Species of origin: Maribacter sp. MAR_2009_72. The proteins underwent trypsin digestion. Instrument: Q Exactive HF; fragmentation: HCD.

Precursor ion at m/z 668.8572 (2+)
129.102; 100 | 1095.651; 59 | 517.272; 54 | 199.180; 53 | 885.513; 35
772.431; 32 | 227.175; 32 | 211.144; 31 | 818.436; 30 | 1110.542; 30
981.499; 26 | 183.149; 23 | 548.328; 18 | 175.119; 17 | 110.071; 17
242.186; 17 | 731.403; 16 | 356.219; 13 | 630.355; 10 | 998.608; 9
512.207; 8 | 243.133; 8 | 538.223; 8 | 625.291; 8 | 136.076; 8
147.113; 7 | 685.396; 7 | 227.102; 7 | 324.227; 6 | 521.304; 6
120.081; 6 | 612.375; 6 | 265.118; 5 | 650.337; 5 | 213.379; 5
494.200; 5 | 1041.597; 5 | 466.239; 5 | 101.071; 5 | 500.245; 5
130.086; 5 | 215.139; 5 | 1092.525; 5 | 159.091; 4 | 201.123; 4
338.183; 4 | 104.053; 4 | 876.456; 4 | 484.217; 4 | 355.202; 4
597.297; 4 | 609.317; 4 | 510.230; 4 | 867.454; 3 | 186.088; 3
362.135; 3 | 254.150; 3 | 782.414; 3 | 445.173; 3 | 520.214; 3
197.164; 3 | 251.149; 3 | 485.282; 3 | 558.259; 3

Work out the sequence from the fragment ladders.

A neutral mass of 1335.700 Da follows from the precursor at m/z 668.8572 with charge 2+.

The y series goes from the C-terminus, and its starting value is water plus a proton (19.018):
y1 175.119: +156.101 = R
y? 517.272: +342.153 = a stretch of undetermined residues
y? 630.355: +113.083 = L/I
y? 731.403: +101.048 = T
y? 818.436: +87.033 = S
y? 981.499: +163.063 = Y
y? 1110.542: +129.043 = E
Last y -> MH+ (whole peptide): 226.17 = a gap consistent with L/I + L/I

b ladder (N-terminus first), start = proton (1.007):
b2 227.175: +226.168 = a gap consistent with L/I + L/I
b3 356.219: +129.044 = E

From these steps alone: <226.168>EYSTL<342.153>R. Read L as L or I.

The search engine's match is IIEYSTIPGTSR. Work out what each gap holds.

226.168 = II (calculated 226.168)
342.153 = PGTS (calculated 342.154)
Calculated mass 1335.703 Da; observed 1335.700 Da.

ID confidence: 99%
Explained peaks: 517.272 y5 | 199.180 a2 | 227.175 b2 | 818.436 y8 | 1110.542 y10 | 981.499 y9 | 175.119 y1 | 731.403 y7 | 356.219 b3 | 630.355 y6 | 136.076 imm. Y | 500.245 y5-NH3 | 1092.525 y10-H2O